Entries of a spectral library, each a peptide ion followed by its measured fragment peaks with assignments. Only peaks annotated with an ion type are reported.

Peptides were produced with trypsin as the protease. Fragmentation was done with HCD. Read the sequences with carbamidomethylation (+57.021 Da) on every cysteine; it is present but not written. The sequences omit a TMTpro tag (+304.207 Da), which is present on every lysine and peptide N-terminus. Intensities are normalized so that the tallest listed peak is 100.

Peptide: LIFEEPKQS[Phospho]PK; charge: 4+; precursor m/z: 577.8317
102.054 / 22.6% "immonium E"; 120.080 / 38.9% "immonium F";
259.091 / 8.4% "EE internal"; 274.688 / 36.5% "y2²⁺";
277.116 / 11.7% "FE internal"; 305.213 / 24.3% "intact tag";
309.199 / 14.5% "y3-H3PO4²⁺"; 390.302 / 12.8% "a1";
418.296 / 61.1% "b1"; 451.317 / 66.8% "y1";
458.264 / 27.0% "y6³⁺"; 530.359 / 19.9% "y2-H2O";
531.380 / 100.0% "b2"; 548.370 / 89.3% "y2";
589.377 / 11.7% "y5-H3PO4²⁺"; 617.391 / 13.6% "y3-H3PO4";
637.904 / 53.7% "y6-H3PO4²⁺"; 658.419 / 9.0% "PKQ internal";
678.447 / 60.6% "b3"; 686.892 / 16.6% "y6²⁺";
733.446 / 23.1% "b7²⁺"; 745.449 / 8.3% "y4-H3PO4";
797.474 / 8.3% "b8²⁺"; 797.976 / 12.0% "b8²⁺ 13C";
807.489 / 58.1% "b4"; 831.985 / 12.4% "b9-H3PO4²⁺";
832.486 / 14.6% "b9-H3PO4²⁺ 13C"; 908.535 / 8.6% "a5";
936.531 / 59.5% "b5"
Match probability: 99%

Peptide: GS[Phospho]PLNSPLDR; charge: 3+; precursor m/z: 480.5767
175.118 / 31.6% "y1"; 250.644 / 17.4% "y4²⁺";
290.144 / 6.6% "y2"; 305.213 / 11.6% "intact tag";
342.175 / 4.0% "y6-H2O²⁺"; 362.234 / 5.0% "b1";
403.228 / 12.5% "y3"; 431.255 / 57.7% "b2-H3PO4";
483.253 / 8.9% "y4-NH3"; 500.280 / 58.9% "y4";
528.307 / 36.3% "b3-H3PO4"; 529.232 / 7.2% "b2";
587.312 / 49.0% "y5"; 641.390 / 26.9% "b4-H3PO4";
683.343 / 14.3% "y6-H2O"; 684.328 / 30.7% "y6-NH3";
701.354 / 100.0% "y6"; 711.372 / 6.9% "a4";
739.366 / 8.6% "b4"; 755.432 / 6.3% "b5-H3PO4";
797.410 / 6.2% "y7-NH3"
Match probability: 99%